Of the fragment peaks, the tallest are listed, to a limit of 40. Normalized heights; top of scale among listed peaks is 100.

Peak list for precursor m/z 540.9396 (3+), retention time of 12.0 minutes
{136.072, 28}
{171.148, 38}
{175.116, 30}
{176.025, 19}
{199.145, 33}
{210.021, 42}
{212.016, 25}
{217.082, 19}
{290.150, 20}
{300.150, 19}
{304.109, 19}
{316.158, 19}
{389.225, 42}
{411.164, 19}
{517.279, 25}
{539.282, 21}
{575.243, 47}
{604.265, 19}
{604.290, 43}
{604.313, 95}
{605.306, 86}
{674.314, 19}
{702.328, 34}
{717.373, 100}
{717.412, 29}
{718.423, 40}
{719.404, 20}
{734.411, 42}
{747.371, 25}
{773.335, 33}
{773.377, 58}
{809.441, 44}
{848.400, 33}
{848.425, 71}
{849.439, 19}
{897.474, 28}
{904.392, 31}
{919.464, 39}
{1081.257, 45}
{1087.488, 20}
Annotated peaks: 171.148 [a2], 175.116 [y1], 199.145 [b2], 290.150 [y2], 517.279 [y4], 604.313 [y5], 702.328 [b7], 773.377 [b8], 848.425 [y7], 904.392 [b9], 919.464 [y8]
Proposed peptides:
1) VVESSEAAMLSQVDR 90%
Modified residues: none | Elemental formula: C66H113N19O26S | Calculated mass: 1619.7825 Da | Error: +8.9 ppm | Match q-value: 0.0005 | Residues whose order the peaks leave open: E3-A7, Q12-V13

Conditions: The biological material was derived from Pseudomonas syringae. The sample: material: culture supernatant (secretome); medium: hrp-inducing minimal medium (HIM). The digest was prepared with trypsin. Spectra were acquired on TripleTOF 5600.